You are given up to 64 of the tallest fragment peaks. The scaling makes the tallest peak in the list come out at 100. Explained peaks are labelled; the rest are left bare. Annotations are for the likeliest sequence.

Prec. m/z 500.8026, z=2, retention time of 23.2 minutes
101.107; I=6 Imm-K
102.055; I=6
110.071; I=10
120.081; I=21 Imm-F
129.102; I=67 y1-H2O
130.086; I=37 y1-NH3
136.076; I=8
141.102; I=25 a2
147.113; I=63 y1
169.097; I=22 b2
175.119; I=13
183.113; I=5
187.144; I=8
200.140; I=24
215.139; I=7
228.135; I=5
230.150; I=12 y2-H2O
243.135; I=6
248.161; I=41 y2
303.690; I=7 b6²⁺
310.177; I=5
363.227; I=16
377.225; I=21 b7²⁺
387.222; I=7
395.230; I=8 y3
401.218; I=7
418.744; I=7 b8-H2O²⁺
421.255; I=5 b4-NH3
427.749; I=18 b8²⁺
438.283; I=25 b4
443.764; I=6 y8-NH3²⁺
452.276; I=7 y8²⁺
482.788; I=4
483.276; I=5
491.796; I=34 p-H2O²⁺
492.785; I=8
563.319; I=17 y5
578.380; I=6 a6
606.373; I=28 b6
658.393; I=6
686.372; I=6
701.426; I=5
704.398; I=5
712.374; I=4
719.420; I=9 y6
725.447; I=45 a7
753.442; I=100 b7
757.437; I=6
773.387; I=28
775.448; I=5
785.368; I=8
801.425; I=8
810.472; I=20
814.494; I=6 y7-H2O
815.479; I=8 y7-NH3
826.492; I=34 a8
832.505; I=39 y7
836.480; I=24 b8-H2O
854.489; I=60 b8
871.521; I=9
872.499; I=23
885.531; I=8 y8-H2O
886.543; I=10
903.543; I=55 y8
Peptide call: PALRPAFTK [99%]
Molecular formula: C47H77N13O11
Calculated monoisotopic mass: 999.5866 Da
Share of listed intensity explained: 75%
Bond coverage: 7 of 8
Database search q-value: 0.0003
Taxon: Cellulophaga lytica
Neutral mass: 999.591 Da
Specificity: one end was not made by the enzyme
Stretches of unproven order: P5-A6

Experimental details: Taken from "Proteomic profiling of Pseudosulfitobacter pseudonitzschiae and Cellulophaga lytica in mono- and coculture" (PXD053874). The study's record names Cellulophaga lytica and Pseudosulfitobacter pseudonitzschiae. Recorded for this sample: material: cells from agar colonies; medium: RMAR agar (1.2% agar). The protease used was trypsin. Note that the data were acquired on Orbitrap Exploris 480 with HCD fragmentation.